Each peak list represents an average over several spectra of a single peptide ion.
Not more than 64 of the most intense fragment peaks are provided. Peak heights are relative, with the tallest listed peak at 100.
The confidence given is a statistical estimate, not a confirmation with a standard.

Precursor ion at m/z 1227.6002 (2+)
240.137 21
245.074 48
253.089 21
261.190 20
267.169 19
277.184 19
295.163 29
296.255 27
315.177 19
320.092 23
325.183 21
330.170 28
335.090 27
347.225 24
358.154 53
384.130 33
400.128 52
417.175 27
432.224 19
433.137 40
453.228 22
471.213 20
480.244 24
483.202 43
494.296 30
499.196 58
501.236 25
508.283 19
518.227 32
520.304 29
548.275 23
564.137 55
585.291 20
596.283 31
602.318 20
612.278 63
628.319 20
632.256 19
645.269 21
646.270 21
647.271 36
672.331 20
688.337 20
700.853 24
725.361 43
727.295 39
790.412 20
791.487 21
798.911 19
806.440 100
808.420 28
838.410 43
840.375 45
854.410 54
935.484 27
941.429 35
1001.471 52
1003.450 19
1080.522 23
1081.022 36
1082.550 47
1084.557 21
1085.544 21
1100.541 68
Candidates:
1. DHM(ox)VLLEFVTAAGITLGMDELY (0.99)
PTMs: oxidation on M3
Elemental formula: C110H172N24O35S2
Share of listed intensity explained: 44%
Backbone bonds with an ion: 14 of 21
Peak identities:
y2: 295.163
y6: 727.295
y7: 840.375
y8: 941.429
b2: 253.089
b3: 400.128
b4: 499.196
b5: 612.278
b6: 725.361
b7: 854.410
b8: 1001.471
b9: 1100.541
b12²⁺: 672.331
b13²⁺: 700.853
b20²⁺: 1080.522
b5-CH4SO: 548.275
b7-CH4SO: 790.412
b9-H2O: 1082.550
b15-H2O²⁺: 798.911
int. DEL: 358.154
int. LGMD: 417.175
int. GMDE: 433.137
b20²⁺ iso1: 1081.022

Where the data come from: organism=Zea mays. Note that fragmentation was by CID.